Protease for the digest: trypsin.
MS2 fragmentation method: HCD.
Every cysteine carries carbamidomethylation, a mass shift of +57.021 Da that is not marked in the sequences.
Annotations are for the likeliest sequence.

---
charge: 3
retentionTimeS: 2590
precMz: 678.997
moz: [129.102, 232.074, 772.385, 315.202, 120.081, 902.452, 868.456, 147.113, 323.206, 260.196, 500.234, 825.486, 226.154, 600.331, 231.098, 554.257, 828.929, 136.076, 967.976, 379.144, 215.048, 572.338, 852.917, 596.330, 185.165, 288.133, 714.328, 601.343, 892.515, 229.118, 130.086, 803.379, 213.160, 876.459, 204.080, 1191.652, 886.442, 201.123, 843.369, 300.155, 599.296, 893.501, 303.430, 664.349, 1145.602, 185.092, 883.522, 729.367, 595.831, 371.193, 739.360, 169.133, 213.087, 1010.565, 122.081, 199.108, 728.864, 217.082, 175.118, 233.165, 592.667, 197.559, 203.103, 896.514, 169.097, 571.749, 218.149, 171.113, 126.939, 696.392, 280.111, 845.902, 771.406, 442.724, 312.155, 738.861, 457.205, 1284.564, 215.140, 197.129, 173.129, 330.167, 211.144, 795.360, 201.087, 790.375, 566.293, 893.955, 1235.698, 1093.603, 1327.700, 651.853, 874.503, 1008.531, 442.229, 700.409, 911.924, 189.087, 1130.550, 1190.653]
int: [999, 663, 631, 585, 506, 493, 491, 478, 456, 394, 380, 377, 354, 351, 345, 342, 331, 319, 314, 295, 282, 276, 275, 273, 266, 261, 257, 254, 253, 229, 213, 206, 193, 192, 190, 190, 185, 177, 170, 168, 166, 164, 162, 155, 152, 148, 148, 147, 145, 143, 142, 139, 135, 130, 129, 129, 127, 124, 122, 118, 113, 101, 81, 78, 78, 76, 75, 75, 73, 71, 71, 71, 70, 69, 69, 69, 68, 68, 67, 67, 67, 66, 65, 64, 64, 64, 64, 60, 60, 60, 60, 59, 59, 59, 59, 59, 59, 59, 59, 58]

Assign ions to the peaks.
y1 +K at 147.11, y2 +L at 260.20, y5 +PQD at 600.33, y7 +PK at 825.49, y8 +A at 896.51, y9 +N at 1010.57, y12 +STE at 1327.70, y12(2+) at 664.35, y13(2+) +E at 728.86, y14(2+) +S at 772.39, y15(2+) +L at 828.93, y16(2+) +F at 902.45, b2 +AC at 232.07, b3 +F at 379.14, y1-H2O at 129.10, y1-NH3 at 130.09, y16-NH3(2+) at 893.96, a2 at 204.08, int LSE-H2O at 312.16, int PKP at 323.21, int LSE at 330.17, int PKPQD at 566.29, immonium F at 120.08, y13(2+) iso1 at 729.37

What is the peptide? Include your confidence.
ACFLSESTENAPKPQDLK
Estimated confidence: 99%

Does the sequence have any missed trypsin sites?
Missed cleavages: none.

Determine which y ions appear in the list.
y1, y2, y5, y7, y8, y9, y12, y13, y14, y15 and y16.

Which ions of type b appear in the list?
b2 and b3.